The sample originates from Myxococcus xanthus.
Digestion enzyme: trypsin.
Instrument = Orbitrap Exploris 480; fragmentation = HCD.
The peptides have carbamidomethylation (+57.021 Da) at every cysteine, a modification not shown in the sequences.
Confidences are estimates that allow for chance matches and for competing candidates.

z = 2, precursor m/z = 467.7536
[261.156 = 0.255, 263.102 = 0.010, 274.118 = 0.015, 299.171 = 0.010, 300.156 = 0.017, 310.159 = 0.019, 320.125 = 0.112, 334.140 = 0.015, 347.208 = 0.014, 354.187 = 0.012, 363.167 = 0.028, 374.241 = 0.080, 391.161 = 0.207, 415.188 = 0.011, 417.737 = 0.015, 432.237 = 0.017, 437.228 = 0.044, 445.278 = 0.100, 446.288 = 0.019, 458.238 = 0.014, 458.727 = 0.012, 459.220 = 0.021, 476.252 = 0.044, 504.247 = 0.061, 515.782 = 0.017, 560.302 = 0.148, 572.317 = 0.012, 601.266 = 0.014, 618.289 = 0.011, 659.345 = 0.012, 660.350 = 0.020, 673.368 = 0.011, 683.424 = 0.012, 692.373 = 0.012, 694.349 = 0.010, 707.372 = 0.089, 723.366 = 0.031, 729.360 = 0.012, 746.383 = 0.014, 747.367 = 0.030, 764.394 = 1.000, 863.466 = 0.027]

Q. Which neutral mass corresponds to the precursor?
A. M = (m/z − 1.00728) × 2 = 933.493 Da.

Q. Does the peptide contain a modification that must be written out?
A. No, none to report.

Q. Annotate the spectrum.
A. 261.156 = y2 +NK | 374.241 = y3 +I | 445.278 = y4 +A | 560.302 = y5 +D | 707.372 = y6 +F | 354.187 = y6++ | 764.394 = y7 +G | 863.466 = y8 +V | 432.237 = y8++ | 746.383 = y7-H2O | 747.367 = y7-NH3 | 263.102 = FD internal | 299.171 = AIN internal | 300.156 = DAI internal | 320.125 = GFD internal | 334.140 = FDA internal | 391.161 = GFDA internal

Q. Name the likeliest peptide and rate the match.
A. AVGFDAINK (99%)

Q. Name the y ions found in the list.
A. y2, y3, y4, y5, y6, y7 and y8.

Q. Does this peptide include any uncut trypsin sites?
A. Zero.

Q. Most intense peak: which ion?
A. m/z 764.394, ion y7, the last 7 residues (GFDAINK), charge 1+.